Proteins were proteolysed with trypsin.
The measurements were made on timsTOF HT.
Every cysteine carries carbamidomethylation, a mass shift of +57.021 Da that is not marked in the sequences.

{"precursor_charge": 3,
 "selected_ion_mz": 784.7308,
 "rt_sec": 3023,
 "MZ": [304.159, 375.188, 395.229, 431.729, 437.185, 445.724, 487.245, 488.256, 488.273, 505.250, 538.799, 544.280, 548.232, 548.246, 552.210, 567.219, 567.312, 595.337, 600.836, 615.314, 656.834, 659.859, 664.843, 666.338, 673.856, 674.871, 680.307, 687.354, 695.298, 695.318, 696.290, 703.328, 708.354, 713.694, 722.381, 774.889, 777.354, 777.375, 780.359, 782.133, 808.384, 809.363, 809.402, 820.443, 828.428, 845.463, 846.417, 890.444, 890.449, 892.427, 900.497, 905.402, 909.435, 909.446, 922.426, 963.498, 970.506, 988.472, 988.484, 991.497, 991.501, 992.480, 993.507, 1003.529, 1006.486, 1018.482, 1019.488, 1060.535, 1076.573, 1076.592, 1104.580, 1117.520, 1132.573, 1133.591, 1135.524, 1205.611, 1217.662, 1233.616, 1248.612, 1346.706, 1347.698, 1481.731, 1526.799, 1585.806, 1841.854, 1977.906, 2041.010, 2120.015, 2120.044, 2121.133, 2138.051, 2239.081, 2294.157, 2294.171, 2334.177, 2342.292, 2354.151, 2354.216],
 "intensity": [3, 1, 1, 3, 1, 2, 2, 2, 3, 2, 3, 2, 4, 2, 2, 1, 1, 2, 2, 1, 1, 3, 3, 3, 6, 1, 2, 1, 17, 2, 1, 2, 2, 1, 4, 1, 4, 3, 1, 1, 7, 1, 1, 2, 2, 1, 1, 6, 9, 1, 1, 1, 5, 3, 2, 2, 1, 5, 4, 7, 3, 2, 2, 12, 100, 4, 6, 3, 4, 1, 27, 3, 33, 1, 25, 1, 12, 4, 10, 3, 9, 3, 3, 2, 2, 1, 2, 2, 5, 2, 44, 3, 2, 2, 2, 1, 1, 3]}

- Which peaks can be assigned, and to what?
  y2 +ER 304.159
y4 +ED 548.232
y5 +F 695.298
y6 +I 808.384
y7 +T 909.435
y8 +P 1006.486
y9 +E 1135.524
y10 +I 1248.612
y16 2041.010
y17 +P 2138.051
y18 +T 2239.081
b7 828.428
b8 +Y 991.497
b9 +I 1104.580
b10 +I 1217.662
b11 +E 1346.706
b11²⁺ 673.856
b12²⁺ +P 722.381
y8-H2O 988.472
y9-H2O 1117.520
y17-H2O 2120.044
y17-H2O²⁺ 1060.535
b8-H2O²⁺ 487.245
b9-NH3²⁺ 544.280
b11-H2O²⁺ 664.843
b13-H2O 1526.799
b14-H2O²⁺ 820.443
a8 963.498
int. CYI 437.185
int. DCYI 552.210
int. PTIFED 703.328

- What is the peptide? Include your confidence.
  LTPLKDCYIIEPTIFEDER
Reliability: 0.99

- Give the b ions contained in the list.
  b7, b8, b9, b10, b11 and b12.